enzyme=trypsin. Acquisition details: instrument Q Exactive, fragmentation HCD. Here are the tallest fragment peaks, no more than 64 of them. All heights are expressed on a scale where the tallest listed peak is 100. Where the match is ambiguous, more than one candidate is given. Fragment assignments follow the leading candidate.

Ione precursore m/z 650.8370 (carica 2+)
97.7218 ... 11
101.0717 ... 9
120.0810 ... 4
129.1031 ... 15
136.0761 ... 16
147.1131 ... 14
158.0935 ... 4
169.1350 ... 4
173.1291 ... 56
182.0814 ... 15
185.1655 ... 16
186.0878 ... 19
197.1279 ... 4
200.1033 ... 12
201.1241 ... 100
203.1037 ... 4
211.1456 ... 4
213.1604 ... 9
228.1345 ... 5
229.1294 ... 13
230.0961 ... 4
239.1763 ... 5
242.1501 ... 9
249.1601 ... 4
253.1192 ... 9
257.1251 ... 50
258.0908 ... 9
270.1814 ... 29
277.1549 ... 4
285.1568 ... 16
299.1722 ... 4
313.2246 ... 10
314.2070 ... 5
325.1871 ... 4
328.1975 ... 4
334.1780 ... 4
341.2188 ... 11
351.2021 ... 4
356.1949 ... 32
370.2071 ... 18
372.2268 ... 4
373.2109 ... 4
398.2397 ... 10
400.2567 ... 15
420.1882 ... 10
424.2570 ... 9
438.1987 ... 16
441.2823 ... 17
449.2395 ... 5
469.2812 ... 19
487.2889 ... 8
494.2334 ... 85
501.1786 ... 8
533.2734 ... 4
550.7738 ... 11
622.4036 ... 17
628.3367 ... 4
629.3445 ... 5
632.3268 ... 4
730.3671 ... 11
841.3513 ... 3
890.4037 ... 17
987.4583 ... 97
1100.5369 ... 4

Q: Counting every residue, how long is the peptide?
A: Its length is 12 residues.

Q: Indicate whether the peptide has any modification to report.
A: Yes. Reportable: carbamidomethylation on C5.

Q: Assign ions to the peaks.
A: immonium Q at 101.0717 | y1-H2O at 129.1031 | y1 at 147.1131 | a2 at 173.1291 | b2 at 201.1241 | internal IP at 211.1456 | internal PC[+57.0215]-CO at 230.0961 | internal PC[+57.0215] at 258.0908 | b3 at 314.2070 | y4 at 400.2567 | y5-H2O at 469.2812 | y5 at 487.2889 | y9^2+ at 494.2334 | internal PC[+57.0215]QD at 501.1786 | y10^2+ at 550.7738 | y7 at 730.3671 | y8 at 890.4037 | y9 at 987.4583 | y10 at 1100.5369

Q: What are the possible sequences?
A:
* SIIPC[+57.0215]QDSPGVK | 0.99

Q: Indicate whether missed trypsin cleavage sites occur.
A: There are none.

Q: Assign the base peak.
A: m/z 201.1241: b2, the first 2 residues (SI), charge 1+.